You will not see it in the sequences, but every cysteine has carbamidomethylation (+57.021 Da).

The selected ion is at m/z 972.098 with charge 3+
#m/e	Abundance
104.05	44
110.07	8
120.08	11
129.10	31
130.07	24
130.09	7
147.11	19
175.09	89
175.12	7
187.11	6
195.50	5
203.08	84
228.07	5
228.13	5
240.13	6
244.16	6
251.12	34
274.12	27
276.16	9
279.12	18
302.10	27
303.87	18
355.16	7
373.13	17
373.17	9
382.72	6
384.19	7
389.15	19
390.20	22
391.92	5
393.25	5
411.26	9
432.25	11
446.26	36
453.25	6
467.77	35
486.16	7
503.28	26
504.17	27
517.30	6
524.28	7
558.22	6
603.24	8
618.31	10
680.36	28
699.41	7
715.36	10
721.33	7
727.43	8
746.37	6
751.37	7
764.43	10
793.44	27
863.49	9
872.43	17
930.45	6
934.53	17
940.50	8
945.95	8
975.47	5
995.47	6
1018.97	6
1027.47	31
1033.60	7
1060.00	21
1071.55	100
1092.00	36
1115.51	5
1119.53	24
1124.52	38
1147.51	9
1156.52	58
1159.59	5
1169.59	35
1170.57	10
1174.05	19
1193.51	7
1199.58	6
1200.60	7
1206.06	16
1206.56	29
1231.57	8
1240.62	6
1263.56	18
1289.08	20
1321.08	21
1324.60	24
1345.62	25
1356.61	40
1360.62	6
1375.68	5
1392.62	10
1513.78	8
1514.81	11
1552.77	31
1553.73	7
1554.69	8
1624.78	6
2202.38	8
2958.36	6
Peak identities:
* 147.11 = y1 +K
* 276.16 = y2 +E
* 390.20 = y3 +N
* 503.28 = y4 +L
* 618.31 = y5 +D
* 746.37 = y6 +Q
* 1119.53 = y9 +PEF
* 1345.62 = y11 +PE
* 751.37 = y12++ +R
* 872.43 = y14++ +IE
* 945.95 = y15++ +M[+15.9949]
* 1027.47 = y16++ +Y
* 1092.00 = y17++ +E
* 1156.52 = y18++ +E
* 1206.06 = y19++ +V
* 1263.56 = y20++ +D
* 1321.08 = y21++ +D
* 1356.61 = y22++ +A
* 203.08 = b2 +MA
* 274.12 = b3 +A
* 389.15 = b4 +D
* 504.17 = b5 +D
* 603.24 = b6 +V
* 129.10 = y1-H2O
* 130.09 = y1-NH3
* 130.07 = y2-NH3++
* 373.17 = y3-NH3
* 995.47 = y16-CH4SO++
* 1018.97 = y16-NH3++
* 1060.00 = y17-CH4SO++
* 1124.52 = y18-CH4SO++
* 1147.51 = y18-H2O++
* 1174.05 = y19-CH4SO++
* 1231.57 = y20-CH4SO++
* 1289.08 = y21-CH4SO++
* 1324.60 = y22-CH4SO++
* 486.16 = b5-H2O
* 175.09 = a2
* 228.13 = LN internal
* 302.10 = ADD internal
* 373.13 = AADD internal
* 104.05 = imm. M
* 120.08 = imm. F
* 1206.56 = y19++ isotope
Top hit: MAADDVEEYM[+15.9949]IERPEPEFQDLNEK
Probability: 99%
Modified residues: oxidation on M10
Molecular formula: C124H188N30O47S2
Theoretical neutral mass: 2913.2685 Da
Explained intensity: 59%
Backbone bonds with an ion: 18 of 23
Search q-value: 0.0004

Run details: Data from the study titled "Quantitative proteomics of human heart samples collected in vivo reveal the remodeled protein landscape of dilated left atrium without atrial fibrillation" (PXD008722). The biological material was derived from Homo sapiens. Conditions of this sample: material: right atrium biopsy; clinical group: mitral valve regurgitation; fraction: 6. Digestion of the proteins employed trypsin. The spectra come from Q Exactive, and fragmentation was by HCD.